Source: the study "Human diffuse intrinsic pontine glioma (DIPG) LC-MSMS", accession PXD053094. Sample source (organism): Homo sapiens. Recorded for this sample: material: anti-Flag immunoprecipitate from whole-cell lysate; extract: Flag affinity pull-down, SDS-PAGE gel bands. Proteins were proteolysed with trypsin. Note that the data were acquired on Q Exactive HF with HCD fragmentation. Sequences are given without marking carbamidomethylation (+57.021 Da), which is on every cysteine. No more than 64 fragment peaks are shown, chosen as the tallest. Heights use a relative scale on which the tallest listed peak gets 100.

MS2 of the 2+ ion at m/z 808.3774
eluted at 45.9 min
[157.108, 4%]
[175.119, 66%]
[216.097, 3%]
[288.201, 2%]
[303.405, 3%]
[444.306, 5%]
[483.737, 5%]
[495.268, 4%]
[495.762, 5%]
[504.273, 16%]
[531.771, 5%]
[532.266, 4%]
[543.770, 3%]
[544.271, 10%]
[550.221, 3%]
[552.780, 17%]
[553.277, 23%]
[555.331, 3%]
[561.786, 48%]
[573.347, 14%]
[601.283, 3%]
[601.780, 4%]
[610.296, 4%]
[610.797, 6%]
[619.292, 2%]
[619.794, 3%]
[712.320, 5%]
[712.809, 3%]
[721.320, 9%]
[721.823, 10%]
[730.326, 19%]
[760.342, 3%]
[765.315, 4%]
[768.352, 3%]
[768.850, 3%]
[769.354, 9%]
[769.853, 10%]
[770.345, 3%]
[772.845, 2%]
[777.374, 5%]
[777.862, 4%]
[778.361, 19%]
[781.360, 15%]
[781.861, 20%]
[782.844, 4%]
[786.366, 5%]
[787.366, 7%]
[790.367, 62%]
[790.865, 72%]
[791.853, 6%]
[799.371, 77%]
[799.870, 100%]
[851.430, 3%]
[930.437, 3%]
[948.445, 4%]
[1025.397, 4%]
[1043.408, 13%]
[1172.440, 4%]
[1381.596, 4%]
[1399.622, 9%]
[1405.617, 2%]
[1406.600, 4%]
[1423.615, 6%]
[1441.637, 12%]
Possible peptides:
1) TNYN[Deamidated]DRYDEIRR [very high]
PTMs: deamidation on N4
Chemical formula: C67H102N22O25
Calculated monoisotopic mass: 1614.7386 Da
Explained intensity: 58%
Backbone bonds with an ion: 7 of 11
Observed mass: 1614.740 Da
Order taken from the database: T1-N2, Y3-N4, Y7-D8, I10-R11
Peak labels:
[157.108, 4%] y1-H2O
[175.119, 66%] y1
[216.097, 3%] b2
[288.201, 2%] ?
[303.405, 3%] ?
[444.306, 5%] y3
[483.737, 5%] ?
[495.268, 4%] y7-H2O^2+
[495.762, 5%] y7-NH3^2+
[504.273, 16%] y7^2+
[531.771, 5%] ?
[532.266, 4%] ?
[543.770, 3%] ?
[544.271, 10%] ?
[550.221, 3%] ?
[552.780, 17%] y8-H2O^2+
[553.277, 23%] y8-NH3^2+
[555.331, 3%] y4-H2O
[561.786, 48%] y8^2+
[573.347, 14%] y4
[601.283, 3%] ?
[601.780, 4%] ?
[610.296, 4%] y9-H2O^2+
[610.797, 6%] y9-H2O^2+ isotope
[619.292, 2%] ?
[619.794, 3%] ?
[712.320, 5%] b11-H2O^2+
[712.809, 3%] b11-NH3^2+
[721.320, 9%] b11^2+
[721.823, 10%] b11^2+ isotope
[730.326, 19%] ?
[760.342, 3%] ?
[765.315, 4%] b6
[768.352, 3%] ?
[768.850, 3%] ?
[769.354, 9%] ?
[769.853, 10%] ?
[770.345, 3%] ?
[772.845, 2%] ?
[777.374, 5%] ?
[777.862, 4%] ?
[778.361, 19%] ?
[781.360, 15%] ?
[781.861, 20%] ?
[782.844, 4%] ?
[786.366, 5%] ?
[787.366, 7%] ?
[790.367, 62%] ?
[790.865, 72%] ?
[791.853, 6%] ?
[799.371, 77%] parent-H2O^2+
[799.870, 100%] parent-NH3^2+
[851.430, 3%] y6
[930.437, 3%] ?
[948.445, 4%] ?
[1025.397, 4%] b8-H2O
[1043.408, 13%] b8
[1172.440, 4%] b9
[1381.596, 4%] ?
[1399.622, 9%] ?
[1405.617, 2%] ?
[1406.600, 4%] ?
[1423.615, 6%] b11-H2O
[1441.637, 12%] b11